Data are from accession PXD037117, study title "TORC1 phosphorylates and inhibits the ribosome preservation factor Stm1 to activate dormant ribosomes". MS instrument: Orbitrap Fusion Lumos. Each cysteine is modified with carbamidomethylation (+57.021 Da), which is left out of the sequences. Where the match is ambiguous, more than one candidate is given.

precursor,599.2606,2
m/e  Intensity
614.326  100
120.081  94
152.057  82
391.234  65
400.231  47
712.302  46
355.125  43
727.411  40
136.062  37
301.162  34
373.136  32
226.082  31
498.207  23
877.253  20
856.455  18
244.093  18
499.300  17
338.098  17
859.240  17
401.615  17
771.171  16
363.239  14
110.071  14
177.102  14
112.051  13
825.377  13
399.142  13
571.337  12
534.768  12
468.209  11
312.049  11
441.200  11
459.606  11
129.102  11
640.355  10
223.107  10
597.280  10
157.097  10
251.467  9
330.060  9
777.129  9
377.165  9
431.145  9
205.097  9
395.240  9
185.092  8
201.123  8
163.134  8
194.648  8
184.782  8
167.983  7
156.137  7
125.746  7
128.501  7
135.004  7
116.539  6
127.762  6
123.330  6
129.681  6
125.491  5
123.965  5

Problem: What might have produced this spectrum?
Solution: {"ENEIDVVGS(+79.97)R": "very high, 99%"}

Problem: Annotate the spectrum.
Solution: 129.102 (internal VG-CO), 157.097 (internal VG), 226.082 (b2-H2O), 244.093 (b2), 301.162 (y3-H3PO4), 355.125 (b3-H2O), 373.136 (b3), 399.142 (y3), 400.231 (y4-H3PO4), 468.209 (b4-H2O), 498.207 (y4), 499.300 (y5-H3PO4), 597.280 (y5), 614.326 (y6-H3PO4), 712.302 (y6), 727.411 (y7-H3PO4), 825.377 (y7), 856.455 (y8-H3PO4)

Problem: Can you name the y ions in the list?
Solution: y3, y4, y5, y6 and y7.

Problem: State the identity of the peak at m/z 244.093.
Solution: The ion b2 accounts for m/z 244.093: the first 2 residues (EN), charge 1+.